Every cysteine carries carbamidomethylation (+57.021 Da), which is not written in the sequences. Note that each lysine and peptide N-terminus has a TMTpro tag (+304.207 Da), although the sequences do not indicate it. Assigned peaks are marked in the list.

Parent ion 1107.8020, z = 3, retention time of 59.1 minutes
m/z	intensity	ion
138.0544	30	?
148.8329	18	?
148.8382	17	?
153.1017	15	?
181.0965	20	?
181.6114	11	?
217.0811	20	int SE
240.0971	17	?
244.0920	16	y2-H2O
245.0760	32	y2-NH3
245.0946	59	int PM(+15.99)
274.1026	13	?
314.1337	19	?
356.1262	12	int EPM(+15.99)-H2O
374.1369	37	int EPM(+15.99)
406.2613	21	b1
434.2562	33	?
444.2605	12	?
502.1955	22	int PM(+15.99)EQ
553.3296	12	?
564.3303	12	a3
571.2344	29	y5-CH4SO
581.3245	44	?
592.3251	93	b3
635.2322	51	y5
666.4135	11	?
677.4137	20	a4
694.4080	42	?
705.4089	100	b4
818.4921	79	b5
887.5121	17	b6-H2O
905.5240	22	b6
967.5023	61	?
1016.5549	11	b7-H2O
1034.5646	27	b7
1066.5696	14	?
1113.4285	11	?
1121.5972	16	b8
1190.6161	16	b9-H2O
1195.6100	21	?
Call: TGEILSESSMENDDEATEVTDEPM(+15.99)EQD (good)
Modified residues: oxidation on M24
Elemental formula: C126[13C]7H210N30[15N]2O62S2
Explained intensity: 63%
Protein's organism: Homo sapiens
Neutral mass: 3320.384 Da

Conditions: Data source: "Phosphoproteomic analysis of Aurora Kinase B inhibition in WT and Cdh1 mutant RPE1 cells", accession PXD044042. Biological source: Homo sapiens. The study asks how inhibition of Aurora kinase B with barasertib changes protein phosphorylation in wild-type and Cdh1 mutant RPE1 cells. Conditions were multiplexed with TMT16 labelling, and phosphopeptides were enriched and analysed; both runs hold the pooled labelled mix. The sample: strain: RPE1; material: cells; tmt mix: wild type and Cdh1 mutant, barasertib and untreated. The peptides come from proteins digested with trypsin. How were the spectra acquired? On Orbitrap Eclipse, using HCD.